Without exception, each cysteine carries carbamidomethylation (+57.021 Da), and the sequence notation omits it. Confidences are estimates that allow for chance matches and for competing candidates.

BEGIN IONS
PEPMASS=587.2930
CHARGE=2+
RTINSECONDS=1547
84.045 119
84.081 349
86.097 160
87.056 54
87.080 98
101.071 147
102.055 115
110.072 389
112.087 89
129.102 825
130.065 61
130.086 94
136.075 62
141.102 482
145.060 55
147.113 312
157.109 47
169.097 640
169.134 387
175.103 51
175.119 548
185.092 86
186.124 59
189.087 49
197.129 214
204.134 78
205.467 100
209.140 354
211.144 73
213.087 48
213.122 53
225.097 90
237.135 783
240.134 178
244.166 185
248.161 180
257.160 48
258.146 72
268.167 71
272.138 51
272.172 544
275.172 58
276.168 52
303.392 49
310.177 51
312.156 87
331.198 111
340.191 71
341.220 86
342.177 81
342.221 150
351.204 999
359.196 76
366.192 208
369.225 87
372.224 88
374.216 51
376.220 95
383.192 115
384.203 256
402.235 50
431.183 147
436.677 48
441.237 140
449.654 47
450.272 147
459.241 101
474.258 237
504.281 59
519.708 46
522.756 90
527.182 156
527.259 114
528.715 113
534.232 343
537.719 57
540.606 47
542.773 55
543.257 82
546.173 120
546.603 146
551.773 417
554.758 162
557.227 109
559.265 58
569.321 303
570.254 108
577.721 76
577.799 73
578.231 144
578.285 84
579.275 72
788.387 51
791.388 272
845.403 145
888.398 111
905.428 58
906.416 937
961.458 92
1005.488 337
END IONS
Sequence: APVN[Deamidated]GTEQTQK
P(correct): 99%
Mods: deamidation on N4
Monoisotopic mass: 1172.5673 Da
Precursor mass error: +3.5 ppm
Residues the ladder does not order: G5-E7
Fragment assignments: 84.045 E-H2O immonium | 84.081 K-NH3 immonium | 101.071 Q immonium | 102.055 E immonium | 129.102 y1-H2O | 130.086 y1-NH3 | 141.102 a2 | 147.113 y1 | 169.097 b2 | 257.160 y2-H2O | 258.146 y2-NH3 | 268.167 b3 | 275.172 y2 | 312.156 PVN[Deamidated] internal | 359.196 y3-NH3 | 376.220 y3 | 383.192 b4 | 504.281 y4 | 543.257 y10-NH3++ | 551.773 y10++ | 578.285 parent-H2O++ | 791.388 y7 | 888.398 y8-H2O | 906.416 y8 | 1005.488 y9

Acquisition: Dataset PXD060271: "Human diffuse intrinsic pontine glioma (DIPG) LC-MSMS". The sample derives from Homo sapiens. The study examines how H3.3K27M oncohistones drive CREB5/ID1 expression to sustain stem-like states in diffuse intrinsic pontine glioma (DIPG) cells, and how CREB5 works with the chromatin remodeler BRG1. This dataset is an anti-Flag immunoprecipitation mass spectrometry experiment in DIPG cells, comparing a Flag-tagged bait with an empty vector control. Sample conditions: material: cells; extract: anti-Flag immunoprecipitation. The digesting enzyme was trypsin. Instrument: Q Exactive HF, HCD.